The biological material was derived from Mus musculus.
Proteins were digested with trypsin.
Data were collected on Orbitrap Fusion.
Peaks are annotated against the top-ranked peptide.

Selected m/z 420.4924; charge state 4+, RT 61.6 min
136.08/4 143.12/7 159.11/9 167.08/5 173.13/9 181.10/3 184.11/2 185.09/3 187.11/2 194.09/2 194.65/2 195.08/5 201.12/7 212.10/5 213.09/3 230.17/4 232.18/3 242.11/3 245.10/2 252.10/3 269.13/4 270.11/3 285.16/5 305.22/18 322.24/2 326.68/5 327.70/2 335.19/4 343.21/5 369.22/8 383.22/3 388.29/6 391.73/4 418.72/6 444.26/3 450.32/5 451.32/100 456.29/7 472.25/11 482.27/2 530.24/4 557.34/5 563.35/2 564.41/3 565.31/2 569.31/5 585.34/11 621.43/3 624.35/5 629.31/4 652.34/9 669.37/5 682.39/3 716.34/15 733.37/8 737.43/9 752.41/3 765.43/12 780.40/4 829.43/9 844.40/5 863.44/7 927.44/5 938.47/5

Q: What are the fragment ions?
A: 451.32: y1 +K(tmtpro) | 564.41: y2 +I | 621.43: y3 +G | 201.12: b2 +IS | 456.29: b4 +VR | 585.34: b5 +E | 682.39: b6 +P | 829.43: b7 +M(ox) | 765.43: b7-64 | 173.13: a2 | 557.34: a5 | 343.21: int. SVR | 472.25: int. SVRE | 482.27: int. VREP | 530.24: int. REPM(ox) | 305.22: cleaved tag

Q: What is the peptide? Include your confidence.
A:
1) ISVREPM(ox)QTGIK(tmtpro) - 0.99

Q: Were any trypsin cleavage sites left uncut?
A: 1, namely after R4.

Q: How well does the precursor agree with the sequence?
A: Referenced to the computed m/z of 420.4925, the error is -0.2 ppm.